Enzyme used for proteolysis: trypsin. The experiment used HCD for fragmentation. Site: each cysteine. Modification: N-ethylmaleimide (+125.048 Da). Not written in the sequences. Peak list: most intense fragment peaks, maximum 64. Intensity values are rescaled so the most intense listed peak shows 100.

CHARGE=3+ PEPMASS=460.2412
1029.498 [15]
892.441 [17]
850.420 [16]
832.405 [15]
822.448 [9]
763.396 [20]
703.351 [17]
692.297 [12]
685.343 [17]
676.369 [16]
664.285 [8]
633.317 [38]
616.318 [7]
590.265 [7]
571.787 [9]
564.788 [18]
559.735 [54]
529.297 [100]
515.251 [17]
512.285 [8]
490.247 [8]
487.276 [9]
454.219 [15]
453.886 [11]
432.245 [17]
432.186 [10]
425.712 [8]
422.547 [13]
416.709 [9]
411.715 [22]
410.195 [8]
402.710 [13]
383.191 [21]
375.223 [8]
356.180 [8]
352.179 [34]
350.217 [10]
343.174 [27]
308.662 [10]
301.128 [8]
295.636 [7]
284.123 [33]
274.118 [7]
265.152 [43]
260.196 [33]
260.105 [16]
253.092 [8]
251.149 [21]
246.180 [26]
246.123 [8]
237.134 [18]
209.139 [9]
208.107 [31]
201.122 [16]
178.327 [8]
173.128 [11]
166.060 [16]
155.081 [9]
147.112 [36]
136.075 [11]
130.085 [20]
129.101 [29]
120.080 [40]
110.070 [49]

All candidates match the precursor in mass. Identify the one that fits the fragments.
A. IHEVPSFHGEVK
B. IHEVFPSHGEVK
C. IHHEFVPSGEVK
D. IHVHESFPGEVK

Chosen: D (IHVHESFPGEVK). Ion types: b and y; matched: 7 for A, 7 for B, 9 for C and 22 for D.

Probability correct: 99%
Ions assigned: 110.070 (imm H), 120.080 (imm F), 129.101 (y1-H2O), 130.085 (y1-NH3), 147.112 (y1), 155.081 (internal PG), 209.139 (internal HV-CO), 237.134 (internal HV), 246.180 (y2), 251.149 (b2), 265.152 (y5²⁺), 284.123 (internal PGE), 308.662 (b5²⁺), 343.174 (b6-H2O²⁺), 350.217 (b3), 352.179 (b6²⁺), 375.223 (y3), 383.191 (internal PGEV), 416.709 (b7-H2O²⁺), 422.547 (y11³⁺), 425.712 (b7²⁺), 432.245 (y4), 487.276 (b4), 515.251 (y9²⁺), 529.297 (y5), 564.788 (y10²⁺), 616.318 (b5), 633.317 (y11²⁺), 676.369 (y6), 685.343 (b6-H2O), 703.351 (b6), 763.396 (y7), 832.405 (b7-H2O), 850.420 (b7), 892.441 (y8), 1029.498 (y9)